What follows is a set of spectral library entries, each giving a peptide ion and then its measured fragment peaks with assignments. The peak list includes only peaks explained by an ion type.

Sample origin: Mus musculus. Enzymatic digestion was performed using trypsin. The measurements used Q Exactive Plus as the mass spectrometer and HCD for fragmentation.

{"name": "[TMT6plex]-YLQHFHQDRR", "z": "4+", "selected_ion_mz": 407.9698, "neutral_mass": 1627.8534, "ions": {"101.07": [10, "Q immonium"], "110.07": [100, "H immonium"], "112.09": [6, "R-NH3 immonium"], "120.08": [12, "F immonium"], "136.08": [9, "Y immonium"], "157.11": [3, "y1-H2O+"], "158.09": [3, "y1-NH3+"], "166.11": [16, "y2++"], "175.12": [34, "y1+"], "230.17": [45, "whole tag"], "257.14": [13, "int. HF-CO"], "266.12": [4, "int. QH"], "285.13": [20, "int. HF"], "313.21": [4, "y2-H2O+"], "314.19": [8, "y2-NH3+"], "331.22": [10, "y2+"], "332.50": [6, "y7+++"], "347.67": [6, "y5-NH3++"], "356.19": [15, "y5++"], "365.24": [18, "a1+"], "381.15": [6, "int. HQD"], "386.22": [3, "b4++"], "393.23": [58, "b1+"], "413.19": [3, "int. QHF"], "421.21": [3, "y6-NH3++"], "429.22": [3, "y3-NH3+"], "429.72": [22, "y6++"], "478.32": [6, "a2+"], "498.25": [9, "y7++"], "506.32": [27, "b2+"], "528.22": [5, "int. FHQD"], "553.76": [3, "y8-NH3++"], "557.28": [6, "y4-NH3+"], "606.38": [5, "a3+"], "634.37": [17, "b3+"], "694.34": [3, "y5-NH3+"]}}
Chance of being right: 99%

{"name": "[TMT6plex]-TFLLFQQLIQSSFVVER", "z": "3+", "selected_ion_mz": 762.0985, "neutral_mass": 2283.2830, "ions": {"101.07": [16, "Q immonium"], "120.08": [99, "F immonium"], "158.09": [5, "y1-NH3+"], "175.12": [37, "y1+"], "214.15": [5, "int. QL-CO"], "216.10": [4, "int. QS"], "229.12": [3, "int. VE"], "230.17": [19, "whole tag"], "235.11": [3, "int. SF"], "242.15": [9, "int. QL"], "257.12": [14, "int. QQ"], "276.13": [26, "int. FQ"], "287.13": [4, "y2-NH3+"], "304.13": [6, "int. SSF-H2O"], "304.16": [9, "y2+"], "322.14": [5, "int. SSF"], "331.22": [9, "b1+"], "334.17": [3, "int. SFV"], "386.20": [5, "y3-NH3+"], "403.23": [10, "y3+"], "404.19": [6, "int. FQQ"], "421.21": [5, "int. SSFV"], "450.29": [4, "a2+"], "478.28": [27, "b2+"], "502.30": [7, "y4+"], "563.37": [8, "a3+"], "591.37": [63, "b3+"], "649.36": [6, "y5+"], "676.45": [6, "a4+"], "704.45": [100, "b4+"], "736.39": [11, "y6+"], "823.43": [26, "y7+"], "823.52": [3, "a5+"], "851.52": [32, "b5+"], "933.47": [4, "y8-H2O+"], "934.46": [9, "y8-NH3+"], "951.48": [26, "y8+"], "979.58": [12, "b6+"], "1064.57": [23, "y9+"], "1107.64": [10, "b7+"], "1177.65": [8, "y10+"]}}
Chance of being right: 99%

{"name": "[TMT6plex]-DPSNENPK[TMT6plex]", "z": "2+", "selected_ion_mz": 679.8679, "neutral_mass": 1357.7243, "ions": {"184.07": [6, "int. SN-H2O"], "185.09": [3, "int. PS"], "202.08": [3, "int. SN"], "230.17": [81, "whole tag"], "345.20": [100, "b1+"], "376.27": [26, "y1+"], "428.18": [4, "int. PSNE"], "473.33": [70, "y2+"], "529.28": [3, "b3+"], "542.22": [3, "int. PSNEN"], "587.37": [15, "y3+"], "615.33": [3, "a4+"], "643.32": [10, "b4+"], "670.86": [5, "precursor-H2O++"], "671.36": [12, "precursor-NH3++"], "716.41": [4, "y4+"], "744.37": [5, "a5+"], "772.37": [9, "b5+"], "830.45": [3, "y5+"], "858.41": [7, "a6+"], "886.41": [17, "b6+"], "917.48": [3, "y6+"], "997.52": [5, "y7-NH3+"], "1014.54": [35, "y7+"]}}
Chance of being right: 99%

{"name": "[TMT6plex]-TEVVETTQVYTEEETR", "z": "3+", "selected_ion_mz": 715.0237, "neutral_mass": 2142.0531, "ions": {"101.07": [17, "Q immonium"], "102.06": [27, "E immonium"], "136.08": [50, "Y immonium"], "158.09": [15, "y1-NH3+"], "175.12": [50, "y1+"], "185.09": [25, "int. TT-H2O"], "203.10": [12, "int. TT"], "212.10": [9, "int. TQ-H2O"], "213.09": [17, "int. ET-H2O"], "229.12": [10, "int. EV"], "230.11": [24, "int. TQ"], "230.17": [43, "whole tag"], "231.10": [12, "int. ET"], "259.14": [7, "y2-NH3+"], "265.12": [7, "int. YT"], "276.17": [42, "y2+"], "405.21": [13, "y3+"], "460.26": [48, "b2+"], "531.33": [11, "a3+"], "534.25": [19, "y4+"], "559.33": [100, "b3+"], "658.40": [85, "b4+"], "663.30": [19, "y5+"], "759.45": [7, "a5+"], "764.34": [40, "y6+"], "787.44": [64, "b5+"], "870.48": [17, "b6-H2O+"], "888.49": [17, "b6+"], "927.41": [71, "y7+"], "971.52": [12, "b7-H2O+"], "989.53": [7, "b7+"], "1026.47": [25, "y8+"], "1117.59": [7, "b8+"], "1154.54": [9, "y9+"]}}
Chance of being right: 99%

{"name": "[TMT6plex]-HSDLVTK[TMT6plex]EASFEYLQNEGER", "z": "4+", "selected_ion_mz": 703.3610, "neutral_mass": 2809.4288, "ions": {"101.07": [8, "Q immonium"], "102.06": [13, "E immonium"], "110.07": [12, "H immonium"], "120.08": [50, "F immonium"], "136.08": [100, "Y immonium"], "158.09": [8, "y1-NH3+"], "175.12": [43, "y1+"], "207.11": [13, "int. SF-CO"], "230.17": [72, "whole tag"], "235.11": [7, "int. SF"], "242.15": [6, "int. LQ"], "277.12": [7, "int. FE"], "285.15": [36, "b3++"], "341.69": [34, "b4++"], "361.18": [33, "y3+"], "367.23": [14, "b1+"], "391.22": [12, "b5++"], "456.93": [8, "b8+++"], "457.27": [11, "b8+++ isotope"], "459.31": [7, "int. TK[TMT6plex]"], "490.22": [11, "y4+"], "569.29": [51, "b3+"], "587.24": [9, "y5-NH3+"], "588.35": [10, "int. TK[TMT6plex]E"], "604.27": [41, "y5+"], "620.38": [15, "b7++"], "682.37": [35, "b4+"], "684.90": [19, "b8++"], "685.40": [19, "b8++ isotope"], "714.32": [10, "y6-H2O+"], "715.30": [22, "y6-NH3+"], "720.41": [23, "b9++"], "732.33": [49, "y6+"], "754.93": [19, "b10-H2O++"], "755.43": [22, "b10-H2O++ isotope"], "763.93": [25, "b10++"], "781.44": [10, "b5+"], "837.46": [15, "b11++"], "845.41": [24, "y7+"], "901.99": [46, "b12++"], "983.52": [11, "b13++"], "984.02": [15, "b13++ isotope"], "1008.47": [18, "y8+"], "1137.51": [6, "y9+"]}}
Chance of being right: 99%